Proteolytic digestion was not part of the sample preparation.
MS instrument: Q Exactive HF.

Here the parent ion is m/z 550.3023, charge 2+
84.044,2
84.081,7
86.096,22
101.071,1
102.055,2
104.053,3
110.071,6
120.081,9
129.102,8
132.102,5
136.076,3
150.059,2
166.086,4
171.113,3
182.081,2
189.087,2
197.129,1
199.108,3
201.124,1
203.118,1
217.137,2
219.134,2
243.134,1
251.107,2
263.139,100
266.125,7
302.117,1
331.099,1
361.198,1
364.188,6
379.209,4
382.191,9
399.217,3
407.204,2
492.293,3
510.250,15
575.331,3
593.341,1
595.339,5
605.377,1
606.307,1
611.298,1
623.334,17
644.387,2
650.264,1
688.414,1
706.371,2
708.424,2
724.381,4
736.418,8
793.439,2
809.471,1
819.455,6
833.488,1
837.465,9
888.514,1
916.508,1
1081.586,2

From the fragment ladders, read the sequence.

Taking the precursor at m/z 550.3023 with its charge of 2+, we get a neutral mass of 1098.590 Da.

y fragments, read from the C-terminus, starting with one water and one proton (19.018):
y1 166.086: +147.068 = F
y2 263.139: +97.053 = P
y3 364.188: +101.049 = T
The gap from the last y ion to the whole peptide (MH+) is 735.41, which corresponds to a stretch that the mass alone does not identify

b-ion ladder, read starting at the N-terminus, from a single proton (1.007):
b 382.191: +381.184 = a stretch that the mass alone does not identify
b 510.250: +128.059 = Q
b 623.334: +113.084 = L/I
b 736.418: +113.084 = L/I
b 837.465: +101.047 = T
The whole peptide (MH+ - H2O) lies 244.12 above the last b ion, matching a gap that could be F + P, or L/I + M

Combined: [gap 381.184]QLLTPF. These steps give only the mass of each gap. L = Leu or Ile.

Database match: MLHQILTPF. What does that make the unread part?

381.184: MLH, 381.183 by calculation
Its calculated mass is 1098.590 Da, and the precursor gives 1098.590.

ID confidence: high
Assigned peaks:
ion	m/z
y1 +F	166.086
y2 +P	263.139
y3 +T	364.188
b3 +MLH	382.191
b4 +Q	510.250
b5 +I	623.334
b6 +L	736.418
b7 +T	837.465
b5-17	606.307
b7-18	819.455
b8-18	916.508
a2	217.137
a5	595.339
a6	708.424
a7	809.471
int. TP-28	171.113
int. TP	199.108
int. HQ	266.125
int. LHQ	379.209
int. LHQI	492.293
imm. Q-17	84.044
imm. L/I	86.096
imm. Q	101.071
imm. M	104.053
imm. H	110.071
imm. F	120.081